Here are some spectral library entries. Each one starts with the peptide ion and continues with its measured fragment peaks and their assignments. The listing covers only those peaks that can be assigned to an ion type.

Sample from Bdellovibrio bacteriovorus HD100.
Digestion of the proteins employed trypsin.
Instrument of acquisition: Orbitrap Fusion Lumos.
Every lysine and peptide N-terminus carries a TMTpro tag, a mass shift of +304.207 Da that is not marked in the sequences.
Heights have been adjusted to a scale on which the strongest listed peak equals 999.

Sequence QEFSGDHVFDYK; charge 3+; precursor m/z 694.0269
110.07/612 imm H
209.14/62 int HV-CO
237.13/73 int HV
405.28/50 a1
433.27/109 b1
451.32/314 y1
544.26/95 b7-H2O++
553.26/689 b7++
562.32/221 b2
602.80/112 b8++
614.38/382 y2
709.39/99 b3
729.41/230 y3
733.85/110 b10++
734.35/119 b10++ isotope
796.41/140 b4
859.45/44 y4-NH3
876.48/565 y4
968.46/999 b6
975.55/128 y5
1105.52/75 b7
Match confidence: 99%

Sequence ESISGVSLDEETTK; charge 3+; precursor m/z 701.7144
201.12/101 int SI
229.12/64 int LD
244.13/61 int SGV
245.08/169 int DE
259.09/61 int EE
276.69/59 y2++
305.21/152 whole tag
316.15/232 int SLD
358.16/58 int LDE
374.12/64 int DEE
434.26/174 b1
445.19/70 int SLDE
451.32/999 y1
503.28/51 b2-H2O
521.29/315 b2
552.37/747 y2
606.38/106 a3
616.36/66 b3-H2O
634.37/499 b3
653.41/711 y3
721.41/386 b4
760.42/154 b5-H2O
764.44/73 y4-H2O
778.43/979 b5
782.46/224 y4
849.50/171 a6
877.49/613 b6
893.49/69 y5-H2O
911.50/86 y5
946.52/340 b7-H2O
964.52/405 b7
1008.52/54 y6-H2O
1026.52/137 y6
1059.60/61 b8-H2O
1077.61/42 b8
1078.62/54 b8 isotope
Match confidence: 99%

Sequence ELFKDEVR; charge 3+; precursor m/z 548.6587
257.16/95 y2-NH3
274.19/999 y2
305.21/142 whole tag
385.22/101 y3-H2O
403.23/951 y3
434.26/307 b1
518.26/117 y4
519.34/51 a2
563.86/212 b4++
605.86/293 y7++
621.37/665 b5++
685.89/741 b6++
694.41/90 b3
695.41/115 int FKD
1097.62/61 y6
Match confidence: 99%

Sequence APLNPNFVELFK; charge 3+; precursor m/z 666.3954
120.08/74 imm F
184.11/57 int NP-CO
212.10/254 int NP
219.15/23 int FV-CO
229.12/23 int VE
247.14/18 int FV
305.21/29 whole tag
325.19/49 int PLN
348.26/25 a1
359.17/144 int PNF
376.25/360 b1
451.32/360 y1
558.39/51 a3
586.39/244 b3
587.28/36 int PNFVE
598.39/440 y2
672.44/68 a4
700.43/999 b4
711.47/210 y3
797.48/11 b5
822.50/52 y4-H2O
840.51/223 y4
911.53/91 b6
939.58/81 y5
1058.59/25 b7
1286.70/12 b9
Match confidence: 99%